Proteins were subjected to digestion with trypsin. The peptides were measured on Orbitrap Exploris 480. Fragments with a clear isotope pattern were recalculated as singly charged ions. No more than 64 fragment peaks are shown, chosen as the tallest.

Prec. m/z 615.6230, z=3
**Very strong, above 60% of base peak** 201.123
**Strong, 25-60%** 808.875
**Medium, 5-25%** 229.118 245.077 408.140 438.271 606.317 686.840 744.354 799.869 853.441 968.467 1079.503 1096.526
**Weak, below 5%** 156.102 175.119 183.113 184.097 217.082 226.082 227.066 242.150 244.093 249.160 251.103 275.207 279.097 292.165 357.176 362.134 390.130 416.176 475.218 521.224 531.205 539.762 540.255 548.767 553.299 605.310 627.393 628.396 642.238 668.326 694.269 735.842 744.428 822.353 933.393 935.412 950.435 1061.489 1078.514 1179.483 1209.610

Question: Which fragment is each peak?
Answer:
y2 +KK 275.207
y3 +Y 438.271
y4 +D 553.299
y5 +D 668.326
y7 +GK 853.441
y8 +D 968.467
y9 +Q 1096.526
y9^2+ 548.767
y10 +I 1209.610
y10^2+ 605.310
y11^2+ +Y 686.840
y12^2+ +N[Deamidated] 744.354
y13^2+ +E 808.875
b2 +DI 229.118
y9-H2O 1078.514
y9-NH3 1079.503
y9-H2O^2+ 539.762
y9-NH3^2+ 540.255
y12-NH3^2+ 735.842
y13-H2O^2+ 799.869
a2 201.123
EN[Deamidated]-CO internal 217.082
EN[Deamidated]-H2O internal 227.066
IQ internal 242.150
QD internal 244.093
EN[Deamidated] internal 245.077
N[Deamidated]Y-CO internal 251.103
N[Deamidated]Y internal 279.097
YK internal 292.165
IQD internal 357.176
EN[Deamidated]Y-H2O internal 390.130
EN[Deamidated]Y internal 408.140
DGKD internal 416.176
IEN[Deamidated]Y internal 521.224

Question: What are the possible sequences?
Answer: DIEN[Deamidated]YIQDGKDDYKK
Probability: 99%